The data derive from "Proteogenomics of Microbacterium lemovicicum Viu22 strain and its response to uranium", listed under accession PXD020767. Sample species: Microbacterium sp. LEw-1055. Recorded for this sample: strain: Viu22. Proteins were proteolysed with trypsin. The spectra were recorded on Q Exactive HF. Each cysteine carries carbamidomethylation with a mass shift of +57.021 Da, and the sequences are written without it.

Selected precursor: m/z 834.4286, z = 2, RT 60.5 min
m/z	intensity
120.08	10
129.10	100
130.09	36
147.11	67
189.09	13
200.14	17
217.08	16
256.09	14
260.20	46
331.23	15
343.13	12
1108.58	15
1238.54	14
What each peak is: y(1) = 147.11, y(2) = 260.20, y(3) = 331.23, y(10) = 1108.58, b(2) = 217.08, b(12) = 1238.54, y(1)-H2O = 129.10, y(1)-NH3 = 130.09, b(3)-H2O = 256.09, b(4)-H2O = 343.13, a(2) = 189.09, internal AK = 200.14, immonium F = 120.08
What it could be:
* DTGSAKFDSTVEVALK (strong, 90%)
PTMs: none
Molecular formula: C72H118N18O27
Share of listed intensity explained: 100%
Cleavages seen: 6 of 15
Stretches of unproven order: D1-T2, G3-K6, F7-E12